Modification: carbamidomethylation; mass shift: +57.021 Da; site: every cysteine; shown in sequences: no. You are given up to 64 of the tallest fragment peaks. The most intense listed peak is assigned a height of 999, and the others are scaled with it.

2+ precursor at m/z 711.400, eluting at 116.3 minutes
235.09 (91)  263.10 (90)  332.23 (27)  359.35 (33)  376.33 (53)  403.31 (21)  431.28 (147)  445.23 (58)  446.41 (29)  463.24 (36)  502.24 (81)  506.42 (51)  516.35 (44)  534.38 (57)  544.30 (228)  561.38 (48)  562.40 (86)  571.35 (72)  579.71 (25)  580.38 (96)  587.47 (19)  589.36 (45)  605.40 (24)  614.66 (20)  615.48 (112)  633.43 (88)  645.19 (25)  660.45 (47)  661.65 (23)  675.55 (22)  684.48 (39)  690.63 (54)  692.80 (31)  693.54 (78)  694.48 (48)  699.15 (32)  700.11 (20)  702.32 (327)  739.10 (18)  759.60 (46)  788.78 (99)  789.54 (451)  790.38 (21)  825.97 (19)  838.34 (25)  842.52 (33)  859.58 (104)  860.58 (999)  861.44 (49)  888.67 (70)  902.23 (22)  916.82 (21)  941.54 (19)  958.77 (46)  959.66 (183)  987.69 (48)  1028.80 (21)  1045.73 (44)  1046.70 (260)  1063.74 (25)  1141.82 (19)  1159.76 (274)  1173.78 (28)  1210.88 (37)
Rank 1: YVLSVASPVFFGK(+8.01)
Estimated probability: 99%
PTMs: a heavy SILAC label on K13
Elemental formula: C64[13C]6H104N12[15N]2O17
Calculated mass: 1420.7846 Da
Intensity explained: 65%
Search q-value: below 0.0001
From protein: Oxidoreductase family protein (NWMN_0321, A0A0H3K658)
Position in protein: 78-90
Organism: Staphylococcus aureus
Observed mass: 1420.785 Da
Peaks accounted for:
860.58  y8
789.54  y7
1159.76  y11
1046.70  y10
544.30  b5-H2O
959.66  y9
615.48  b6-H2O
580.38  y11^2+
235.09  a2
263.10  b2
633.43  b6
562.40  b5
534.38  a5
376.33  b3
506.42  y4
861.44  y8 iso1
1045.73  b10-H2O
684.48  y6-H2O
1210.88  b11
463.24  b4
359.35  y3
842.52  y8-H2O
1063.74  b10
605.40  y5
790.38  y7 iso1
587.47  y5-H2O
941.54  y9-H2O
1141.82  y11-H2O

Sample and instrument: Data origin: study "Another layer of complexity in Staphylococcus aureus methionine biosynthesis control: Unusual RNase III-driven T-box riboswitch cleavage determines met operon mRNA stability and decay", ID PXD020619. The sample analysed here came from Staphylococcus aureus subsp. aureus str. Newman. The study examines how a T-box riboswitch and RNase III/RNase J-mediated RNA decay control the methionine biosynthesis operon metICFE-mdh in Staphylococcus aureus. For proteomics, bacteria grown in chemically defined medium without methionine were given methionine and sampled over time, both for label-free protein quantification and for protein half-life determination by a SILAC-style heavy/light arginine and lysine medium switch. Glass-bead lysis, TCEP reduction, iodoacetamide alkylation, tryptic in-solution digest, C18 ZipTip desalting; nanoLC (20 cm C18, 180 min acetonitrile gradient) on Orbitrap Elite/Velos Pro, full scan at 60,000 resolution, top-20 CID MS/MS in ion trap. The peptides come from proteins digested with trypsin. Fragmentation: CID. Expect fragment mass errors of up to 0.5 m/z.